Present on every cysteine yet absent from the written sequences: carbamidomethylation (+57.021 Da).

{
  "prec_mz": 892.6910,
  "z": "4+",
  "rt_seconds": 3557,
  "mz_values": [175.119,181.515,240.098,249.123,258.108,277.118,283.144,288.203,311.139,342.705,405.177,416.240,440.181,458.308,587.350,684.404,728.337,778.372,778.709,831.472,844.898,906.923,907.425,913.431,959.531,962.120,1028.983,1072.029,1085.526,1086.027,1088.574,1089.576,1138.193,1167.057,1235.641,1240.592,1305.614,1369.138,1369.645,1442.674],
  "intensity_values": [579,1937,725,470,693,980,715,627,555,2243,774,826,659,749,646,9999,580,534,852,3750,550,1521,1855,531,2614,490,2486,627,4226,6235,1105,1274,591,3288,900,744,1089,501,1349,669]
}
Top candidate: VSDKTEFGSEEAANHPLPFIYFEQFPEAVLR (prob. 90%)
Formula: C165H239N39O50
Matched intensity: 90%
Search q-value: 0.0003
Source protein: Flagellar associated protein (CHLRE_05g245701v5, A0A2K3DS96)
Observed mass: 3566.735 Da
Fragment assignments: y1 = 175.119, EQ-H2O internal = 240.098, EF-CO internal = 249.123, EQ internal = 258.108, EF internal = 277.118, YF-CO internal = 283.144, y2 = 288.203, YF internal = 311.139, y6^2+ = 342.705, FEQ internal = 405.177, y7^2+ = 416.240, YFE internal = 440.181, y4 = 458.308, y5 = 587.350, y6 = 684.404, b21^3+ = 778.372, b21^3+ M+1 = 778.709, y7 = 831.472, b17^2+ = 906.923, b17^2+ M+1 = 907.425, y8 = 959.531, b25^3+ = 962.120, b19^2+ = 1028.983, b20^2+ = 1085.526, b20^2+ M+1 = 1086.027, y9 = 1088.574, y9 M+1 = 1089.576, b21^2+ = 1167.057, y10 = 1235.641, b22^2+ = 1240.592, b24^2+ = 1369.138, b24^2+ M+1 = 1369.645, b25^2+ = 1442.674

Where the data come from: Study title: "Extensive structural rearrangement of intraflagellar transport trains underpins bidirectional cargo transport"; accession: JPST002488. Sample source (organism): Chlamydomonas reinhardtii. Sample conditions: strain: CC-4422 (dhc1b-3, mt+); genotype: dhc1b-3 temperature-sensitive dynein-2 heavy chain mutant; material: cilia; treatment: 34 °C for 10 hours, in situ DSSO cross-linking; medium: Tris-acetate-phosphate (TAP); extract: DSSO cross-linked peptides, size exclusion chromatography fraction; fraction: SEC B2. Proteolysis: trypsin. Mass spectrometer: Orbitrap Eclipse.